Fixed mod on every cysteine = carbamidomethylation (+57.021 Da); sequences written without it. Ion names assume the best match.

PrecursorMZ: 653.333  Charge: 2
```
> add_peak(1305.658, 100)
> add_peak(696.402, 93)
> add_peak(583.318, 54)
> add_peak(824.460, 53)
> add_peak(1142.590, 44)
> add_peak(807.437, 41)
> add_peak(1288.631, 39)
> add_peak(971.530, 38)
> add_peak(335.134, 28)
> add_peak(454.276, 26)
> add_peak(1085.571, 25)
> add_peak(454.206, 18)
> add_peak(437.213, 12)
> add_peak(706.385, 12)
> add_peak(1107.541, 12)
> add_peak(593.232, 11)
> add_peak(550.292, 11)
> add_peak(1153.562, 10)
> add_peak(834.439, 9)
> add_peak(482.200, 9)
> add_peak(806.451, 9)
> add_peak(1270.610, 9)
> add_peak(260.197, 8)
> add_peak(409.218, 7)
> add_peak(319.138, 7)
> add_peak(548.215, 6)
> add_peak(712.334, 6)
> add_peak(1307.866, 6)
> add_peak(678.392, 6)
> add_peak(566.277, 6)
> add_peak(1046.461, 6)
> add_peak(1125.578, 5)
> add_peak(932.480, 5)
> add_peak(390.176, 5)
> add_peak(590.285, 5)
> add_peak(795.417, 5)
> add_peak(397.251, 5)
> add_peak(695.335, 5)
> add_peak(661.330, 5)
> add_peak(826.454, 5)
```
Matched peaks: y2 = 260.20 | int. GNF = 319.14 | b3 = 335.13 | int. NFQ = 390.18 | y3 = 397.25 | int. LEGH = 437.21 | a4 = 454.21 | y4 = 454.28 | b4 = 482.20 | y5 = 583.32 | b5-NH3 = 593.23 | y6-H2O = 678.39 | y6 = 696.40 | y7-H2O = 806.45 | y7-NH3 = 807.44 | y7 = 824.46 | y8 = 971.53 | b9 = 1046.46 | y9 = 1085.57 | y10 = 1142.59 | prec = 1305.66
Rank 1: YGNFQLEGHLK
Estimated probability: 0.99
Close rivals: none close
PTMs: none
Chemical formula: C60H88N16O17
Theoretical neutral mass: 1304.6513 Da
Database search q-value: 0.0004
Protein: Presequence protease, mitochondrial (Pitrm1, Q8K411)
Residues: 268-278
Species: Mus musculus
Observed mass: 1304.651 Da
Residues whose order the peaks leave open: L10-K11

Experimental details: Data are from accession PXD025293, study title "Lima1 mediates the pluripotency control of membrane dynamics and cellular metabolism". Source species: Mus musculus. The sample: treatment: proximity-dependent biotinylation of Lima1 interactors; extract: anti-biotin antibody enrichment of biotinylated peptides. The digesting enzyme was trypsin. The instrument used was timsTOF Pro. Note that fragments of known charge are reported as if singly charged.